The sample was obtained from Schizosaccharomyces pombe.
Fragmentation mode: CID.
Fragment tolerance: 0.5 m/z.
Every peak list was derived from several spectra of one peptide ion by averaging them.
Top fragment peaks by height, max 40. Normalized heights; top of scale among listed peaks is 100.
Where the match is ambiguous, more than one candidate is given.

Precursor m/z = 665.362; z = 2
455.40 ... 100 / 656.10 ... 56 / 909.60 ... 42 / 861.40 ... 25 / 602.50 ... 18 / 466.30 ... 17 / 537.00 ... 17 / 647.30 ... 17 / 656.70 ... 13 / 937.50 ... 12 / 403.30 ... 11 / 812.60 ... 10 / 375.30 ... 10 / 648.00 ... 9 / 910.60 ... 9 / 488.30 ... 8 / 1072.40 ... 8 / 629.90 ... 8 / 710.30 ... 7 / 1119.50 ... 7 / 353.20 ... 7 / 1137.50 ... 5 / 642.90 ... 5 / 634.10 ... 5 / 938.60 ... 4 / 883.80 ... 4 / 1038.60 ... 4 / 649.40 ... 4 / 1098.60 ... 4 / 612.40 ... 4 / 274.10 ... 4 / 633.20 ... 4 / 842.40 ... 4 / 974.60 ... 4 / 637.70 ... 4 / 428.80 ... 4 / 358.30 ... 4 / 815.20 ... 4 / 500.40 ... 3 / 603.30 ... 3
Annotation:
y2	274.10
y3	375.30
y4	488.30
y5	602.50
y7	812.60
y8	909.60
y8++	455.40
y9++	537.00
b7	842.40
b3-H2O	403.30
b4-H2O	500.40
b6-H2O	710.30
b8-H2O	937.50
b9-H2O	1038.60
b10-H2O	1137.50
p-H2O++	656.10
y8 M+1	910.60
Match: EQYPPLNITVR
Posterior probability: 99%
Other candidates: none close
Mods: none | Elemental formula: C60H96N16O18 | Theoretical neutral mass: 1328.7089 Da | Explained intensity: 66% | Bond coverage: 7 of 10 | Protein match: E3 ubiquitin-protein ligase ptr1 (ptr1, O13834) | Protein positions: 2865-2875 | Protein's organism: Schizosaccharomyces pombe | Residues whose order the peaks leave open: E1-Q2, P5-L6, V10-R11